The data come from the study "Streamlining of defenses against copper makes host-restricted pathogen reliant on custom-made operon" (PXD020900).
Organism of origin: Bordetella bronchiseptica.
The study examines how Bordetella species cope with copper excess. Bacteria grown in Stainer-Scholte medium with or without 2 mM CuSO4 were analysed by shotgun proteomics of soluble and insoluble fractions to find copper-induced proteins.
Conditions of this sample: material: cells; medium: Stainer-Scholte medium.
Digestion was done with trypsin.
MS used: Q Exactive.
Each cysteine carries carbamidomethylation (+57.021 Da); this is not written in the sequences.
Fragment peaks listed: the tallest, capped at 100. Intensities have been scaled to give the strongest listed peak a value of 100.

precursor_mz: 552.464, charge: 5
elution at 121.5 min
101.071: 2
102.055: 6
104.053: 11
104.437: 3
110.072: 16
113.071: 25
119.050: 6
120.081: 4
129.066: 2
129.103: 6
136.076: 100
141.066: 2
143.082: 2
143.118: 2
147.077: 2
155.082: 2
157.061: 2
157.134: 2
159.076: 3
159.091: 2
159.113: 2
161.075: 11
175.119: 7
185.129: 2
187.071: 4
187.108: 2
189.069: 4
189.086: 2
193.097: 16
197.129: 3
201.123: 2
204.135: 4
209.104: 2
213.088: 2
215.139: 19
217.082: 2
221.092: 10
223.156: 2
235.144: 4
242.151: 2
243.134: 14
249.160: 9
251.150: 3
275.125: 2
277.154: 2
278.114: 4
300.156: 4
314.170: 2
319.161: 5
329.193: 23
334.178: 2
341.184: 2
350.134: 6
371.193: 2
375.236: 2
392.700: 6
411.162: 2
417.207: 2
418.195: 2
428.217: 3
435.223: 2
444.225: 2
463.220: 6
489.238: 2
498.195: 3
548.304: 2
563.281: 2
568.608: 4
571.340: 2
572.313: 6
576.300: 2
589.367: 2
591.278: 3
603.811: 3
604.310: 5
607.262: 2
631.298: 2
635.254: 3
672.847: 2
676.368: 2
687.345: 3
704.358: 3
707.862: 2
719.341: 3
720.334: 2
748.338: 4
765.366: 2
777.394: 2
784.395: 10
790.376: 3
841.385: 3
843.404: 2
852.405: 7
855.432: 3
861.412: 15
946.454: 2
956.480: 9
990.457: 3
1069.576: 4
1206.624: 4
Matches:
* IYGELAGYGMSSDAHHITAPDKDGPR (0.99)
PTMs: none
Elemental formula: C119H180N34O40S
Cleavages seen: 19 of 25
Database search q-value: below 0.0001
Protein match: 3-oxoacyl-[acyl-carrier-protein] synthase 2 (fabF, A0ABR4RK43)
Protein positions: 253-278
Ion assignments: 101.071 internal-AG-CO, 102.055 immonium E, 104.053 immonium M, 110.072 immonium H, 129.066 internal-AG, 136.076 immonium Y, 155.082 internal-GP, 157.134 internal-LA-CO, 159.076 internal-GE-CO, 161.075 internal-GM-CO, 175.119 y1, 185.129 internal-LA, 187.071 internal-GE, 189.069 internal-GM, 193.097 internal-YG-CO, 197.129 internal-IT-H2O, 209.104 internal-AH, 213.088 internal-PD, 215.139 internal-IT, 221.092 internal-YG, 223.156 internal-HI-CO, 242.151 internal-LAG, 243.134 internal-EL, 249.160 a2, 251.150 internal-HI, 275.125 internal-HH, 277.154 b2, 278.114 internal-GYG, 300.156 internal-GEL, 314.170 internal-ELA, 329.193 y3, 334.178 b3, 341.184 internal-PDK, 350.134 internal-YGE, 371.193 internal-GELA, 392.700 y7++, 411.162 internal-SDAH, 428.217 y8++, 435.223 a4, 444.225 y4, 463.220 b4, 568.608 y16+++, 572.313 y5, 576.300 b5, 603.811 y11++, 631.298 y18+++, 676.368 a7, 687.345 y6, 704.358 b7, 707.862 y13++, 765.366 y14++, 784.395 y7, 843.404 y16-H2O++, 852.405 y16++, 855.432 y8, 946.454 y18++, 956.480 y9, 1069.576 y10, 1206.624 y11